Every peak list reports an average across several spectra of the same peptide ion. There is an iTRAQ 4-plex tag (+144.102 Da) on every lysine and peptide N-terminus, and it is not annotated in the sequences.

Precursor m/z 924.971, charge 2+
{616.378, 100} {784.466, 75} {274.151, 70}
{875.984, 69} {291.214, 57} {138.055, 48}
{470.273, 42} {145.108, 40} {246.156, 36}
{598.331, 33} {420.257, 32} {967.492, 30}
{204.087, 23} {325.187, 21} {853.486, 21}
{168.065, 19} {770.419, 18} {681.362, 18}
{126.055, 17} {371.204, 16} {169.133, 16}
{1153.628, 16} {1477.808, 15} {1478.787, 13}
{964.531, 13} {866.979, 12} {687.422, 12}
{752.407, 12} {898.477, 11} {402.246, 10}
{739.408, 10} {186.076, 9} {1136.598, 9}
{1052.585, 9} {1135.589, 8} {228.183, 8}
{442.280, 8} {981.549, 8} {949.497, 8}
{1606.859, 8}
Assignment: EPVQTAQS[+79.9663]PAPVEK (0.99)
PTMs: phosphorylation on S8
Backbone bonds with an ion: 10 of 13
Protein: SR-related and CTD-associated factor 8 (Scaf8, Q6DID3)
Species: Mus musculus
Interpreted peaks:
145.108  intact tag
246.156  a1
274.151  b1
291.214  y1
325.187  int. PVQ
371.204  b2
402.246  y2-H2O
420.257  y2
442.280  a3
470.273  b3
598.331  b4
616.378  y4
681.362  b5-H2O
739.408  y13-H3PO4++
752.407  b6-H2O
770.419  b6
784.466  y6
853.486  y7-H3PO4
875.984  p-H3PO4++
898.477  b7
967.492  b8-H3PO4
981.549  y8-H3PO4
1052.585  y9-H3PO4
1135.589  b10-H3PO4
1136.598  b10-H3PO4 M+1
1153.628  y10-H3PO4
1477.808  y13-H3PO4

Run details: Organism of origin: Mus musculus. Fragmentation technique: HCD.